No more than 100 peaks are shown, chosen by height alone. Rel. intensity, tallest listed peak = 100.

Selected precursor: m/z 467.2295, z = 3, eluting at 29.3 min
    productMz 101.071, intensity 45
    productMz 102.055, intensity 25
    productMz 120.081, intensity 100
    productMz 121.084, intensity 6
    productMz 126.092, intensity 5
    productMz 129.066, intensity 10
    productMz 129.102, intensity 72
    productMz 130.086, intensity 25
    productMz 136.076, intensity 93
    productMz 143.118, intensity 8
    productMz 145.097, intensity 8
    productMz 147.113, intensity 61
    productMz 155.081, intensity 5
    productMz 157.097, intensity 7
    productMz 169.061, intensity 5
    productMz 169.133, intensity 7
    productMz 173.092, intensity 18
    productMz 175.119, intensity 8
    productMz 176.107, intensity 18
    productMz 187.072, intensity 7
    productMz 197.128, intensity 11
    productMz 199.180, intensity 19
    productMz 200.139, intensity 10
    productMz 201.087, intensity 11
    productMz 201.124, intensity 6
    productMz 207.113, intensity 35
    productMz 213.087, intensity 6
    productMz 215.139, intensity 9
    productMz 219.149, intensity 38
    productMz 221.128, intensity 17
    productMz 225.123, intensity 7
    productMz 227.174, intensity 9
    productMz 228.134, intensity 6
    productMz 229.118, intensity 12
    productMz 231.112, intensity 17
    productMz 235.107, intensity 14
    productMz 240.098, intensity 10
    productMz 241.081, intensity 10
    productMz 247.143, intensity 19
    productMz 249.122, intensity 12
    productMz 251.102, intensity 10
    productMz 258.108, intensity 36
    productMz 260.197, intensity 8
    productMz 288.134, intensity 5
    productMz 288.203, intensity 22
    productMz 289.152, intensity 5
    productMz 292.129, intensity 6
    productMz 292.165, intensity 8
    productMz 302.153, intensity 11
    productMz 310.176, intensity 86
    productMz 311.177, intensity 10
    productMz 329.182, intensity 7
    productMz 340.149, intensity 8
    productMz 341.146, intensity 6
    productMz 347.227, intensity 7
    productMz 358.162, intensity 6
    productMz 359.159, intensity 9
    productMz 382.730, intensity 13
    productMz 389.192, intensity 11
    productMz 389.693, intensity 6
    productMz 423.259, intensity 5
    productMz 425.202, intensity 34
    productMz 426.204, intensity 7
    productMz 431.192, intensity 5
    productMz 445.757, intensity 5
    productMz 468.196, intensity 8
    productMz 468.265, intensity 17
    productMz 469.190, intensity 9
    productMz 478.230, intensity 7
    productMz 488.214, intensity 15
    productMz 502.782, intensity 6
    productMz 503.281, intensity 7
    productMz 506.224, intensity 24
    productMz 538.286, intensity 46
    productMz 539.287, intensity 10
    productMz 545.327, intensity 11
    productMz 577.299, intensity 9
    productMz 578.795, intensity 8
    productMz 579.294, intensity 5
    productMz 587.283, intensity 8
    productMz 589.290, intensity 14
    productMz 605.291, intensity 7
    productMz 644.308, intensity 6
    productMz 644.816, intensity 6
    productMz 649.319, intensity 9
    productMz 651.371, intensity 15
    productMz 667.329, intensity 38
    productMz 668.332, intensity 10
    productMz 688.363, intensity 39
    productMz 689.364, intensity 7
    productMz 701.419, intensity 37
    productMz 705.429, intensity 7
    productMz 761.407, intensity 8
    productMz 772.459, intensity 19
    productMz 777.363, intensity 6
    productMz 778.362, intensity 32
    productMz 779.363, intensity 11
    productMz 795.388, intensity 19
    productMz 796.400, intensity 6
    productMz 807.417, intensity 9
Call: FTAEGVQEIDYK, 0.99
Mods: none
Molecular formula: C63H94N14O22
Theoretical neutral mass: 1398.6667 Da
Precursor error: -0.0 ppm
Explained intensity: 64%
Precursor neutral mass: 1398.667 Da
Stretches of unproven order: F1-T2, A3-G5
Ion assignments:
immonium Q: 101.071
immonium E: 102.055
immonium F: 120.081
immonium F iso1: 121.084
y_1-H2O+: 129.102
y_1-NH3+: 130.086
immonium Y: 136.076
int TA-CO: 145.097
y_1+: 147.113
int TA-H2O: 155.081
int GV: 157.097
int EG-H2O: 169.061
int TA: 173.092
int EG: 187.072
int VQ-CO: 200.139
int AE: 201.087
int ID-CO: 201.124
a_2+: 221.128
int VQ: 228.134
int ID: 229.118
b_2-H2O+: 231.112
int QE-H2O: 240.098
b_2+: 249.122
int QE: 258.108
a_3+: 292.165
b_3-H2O+: 302.153
y_2+: 310.176
y_2+ iso1: 311.177
int EID-H2O: 340.149
int EID: 358.162
y_6-H2O++: 389.192
y_6-H2O++ iso1: 389.693
y_3+: 425.202
y_3+ iso1: 426.204
b_4-H2O+: 431.192
a_5+: 478.230
b_5-H2O+: 488.214
b_5+: 506.224
y_4+: 538.286
y_4+ iso1: 539.287
a_6+: 577.299
b_6-H2O+: 587.283
b_6+: 605.291
y_5-H2O+: 649.319
y_5+: 667.329
y_5+ iso1: 668.332
y_6-NH3+: 778.362
y_6-NH3+ iso1: 779.363
y_6+: 795.388

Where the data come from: Experimental condition: method: data-dependent acquisition. The protein sample was treated with trypsin for digestion. For these spectra the fragmentation method was HCD.